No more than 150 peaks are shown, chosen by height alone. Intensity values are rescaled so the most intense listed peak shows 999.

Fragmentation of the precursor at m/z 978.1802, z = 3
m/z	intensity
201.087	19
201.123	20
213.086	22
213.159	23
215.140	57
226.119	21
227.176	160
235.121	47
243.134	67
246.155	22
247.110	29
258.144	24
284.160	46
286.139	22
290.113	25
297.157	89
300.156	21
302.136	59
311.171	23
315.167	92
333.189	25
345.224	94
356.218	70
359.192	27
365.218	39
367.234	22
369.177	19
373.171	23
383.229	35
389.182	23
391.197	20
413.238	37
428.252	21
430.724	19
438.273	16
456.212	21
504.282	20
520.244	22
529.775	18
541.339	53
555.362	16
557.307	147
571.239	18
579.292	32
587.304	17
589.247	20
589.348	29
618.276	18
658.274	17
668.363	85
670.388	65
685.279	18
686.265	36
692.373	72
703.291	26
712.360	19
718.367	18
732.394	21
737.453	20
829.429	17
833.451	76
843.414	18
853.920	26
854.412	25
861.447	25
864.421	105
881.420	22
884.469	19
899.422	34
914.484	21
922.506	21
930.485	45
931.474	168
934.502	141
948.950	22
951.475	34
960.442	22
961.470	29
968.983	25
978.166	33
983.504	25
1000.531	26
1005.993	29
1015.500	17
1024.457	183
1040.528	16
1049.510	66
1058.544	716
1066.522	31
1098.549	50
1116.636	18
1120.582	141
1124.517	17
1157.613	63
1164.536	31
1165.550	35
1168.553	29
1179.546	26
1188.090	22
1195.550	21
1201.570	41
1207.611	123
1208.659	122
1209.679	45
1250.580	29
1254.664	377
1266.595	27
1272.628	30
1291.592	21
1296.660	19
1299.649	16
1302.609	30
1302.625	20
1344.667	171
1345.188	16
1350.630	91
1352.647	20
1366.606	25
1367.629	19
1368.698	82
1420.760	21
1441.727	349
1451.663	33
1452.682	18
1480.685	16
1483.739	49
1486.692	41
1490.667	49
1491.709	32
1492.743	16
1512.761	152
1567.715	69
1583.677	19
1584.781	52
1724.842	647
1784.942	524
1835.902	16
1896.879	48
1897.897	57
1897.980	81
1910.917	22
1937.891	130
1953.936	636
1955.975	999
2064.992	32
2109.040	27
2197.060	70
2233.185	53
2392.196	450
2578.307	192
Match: LLEGKPVSVLGDPDAPHSWTYLPDVAR
Match probability: 99%
Modified residues: none; Theoretical neutral mass: 2931.5131 Da; Precursor error: +1.9 ppm; Intensity explained: 32%; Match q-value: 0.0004; Protein: NAD dependent epimerase/dehydratase family protein (SRIMR7_33150, A0ABY3ZB50); Position in protein: 174-200; Taxon: Streptomyces rimosus; Residues the ladder does not order: P6-V7, V9-L10, G11-D12, P13-D14, P23-D24, A26-R27
Explained peaks: {"227.18": "b2", "246.16": "y2", "284.16": "int PVS", "286.14": "int LGD", "297.16": "int EGK-18", "300.16": "int LEG", "315.17": "int EGK", "345.22": "y3", "356.22": "b3", "383.23": "int PVSV", "413.24": "b4", "428.25": "int LEGK", "541.34": "b5", "557.31": "y5", "670.39": "y6", "712.36": "y12-18^2", "737.45": "b7", "833.45": "y7", "853.92": "y15-18^2", "934.50": "y8", "948.95": "y17^2", "1098.55": "y20^2", "1120.58": "y9", "1188.09": "y22-17^2", "1207.61": "y10", "1344.67": "y11", "1420.76": "b14", "1441.73": "y12", "1512.76": "y13", "1724.84": "y15", "1896.88": "y17", "1897.90": "y17+i", "2109.04": "y19", "2392.20": "y22"}

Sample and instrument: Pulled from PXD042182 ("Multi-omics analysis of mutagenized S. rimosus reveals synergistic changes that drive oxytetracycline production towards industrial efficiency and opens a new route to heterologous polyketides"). Source species: Streptomyces rimosus subsp. rimosus. Experimental condition: material: cells. Proteins were cut into peptides with trypsin. Acquired on Q Exactive HF. These are deconvoluted peaks, so an ion of higher charge, the precursor included, can appear at its 1+ m/z.